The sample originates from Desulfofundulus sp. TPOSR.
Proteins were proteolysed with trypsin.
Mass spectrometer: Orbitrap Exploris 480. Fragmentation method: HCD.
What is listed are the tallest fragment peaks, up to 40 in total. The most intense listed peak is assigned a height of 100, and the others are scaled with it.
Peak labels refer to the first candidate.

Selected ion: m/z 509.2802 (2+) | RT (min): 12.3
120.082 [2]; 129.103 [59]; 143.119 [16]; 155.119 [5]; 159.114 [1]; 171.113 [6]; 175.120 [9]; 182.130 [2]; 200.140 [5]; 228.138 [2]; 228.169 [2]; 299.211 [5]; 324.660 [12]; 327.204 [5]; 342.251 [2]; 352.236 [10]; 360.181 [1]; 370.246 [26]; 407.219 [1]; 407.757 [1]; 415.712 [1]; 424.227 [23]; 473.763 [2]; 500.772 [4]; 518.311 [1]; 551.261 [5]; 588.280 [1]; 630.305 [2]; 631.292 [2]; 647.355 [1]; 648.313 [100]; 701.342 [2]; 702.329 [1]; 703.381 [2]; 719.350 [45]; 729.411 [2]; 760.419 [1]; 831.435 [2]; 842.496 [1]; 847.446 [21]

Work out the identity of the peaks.
| m/z | ion |
|---|---|
| 175.12 | y1 |
| 551.26 | y5 |
| 648.31 | y6 |
| 324.66 | y6++ |
| 719.35 | y7 |
| 360.18 | y7++ |
| 847.45 | y8 |
| 424.23 | y8++ |
| 473.76 | y9++ |
| 171.11 | b2 |
| 299.21 | b3 |
| 370.25 | b4 |
| 630.31 | y6-H2O |
| 631.29 | y6-NH3 |
| 701.34 | y7-H2O |
| 702.33 | y7-NH3 |
| 415.71 | y8-NH3++ |
| 352.24 | b4-H2O |
| 143.12 | a2 |
| 342.25 | a4 |
| 500.77 | parent-NH3++ |
| 200.14 | int(KA) |
| 120.08 | imm F |

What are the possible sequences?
{"AVKAPGFGDR": "99%"}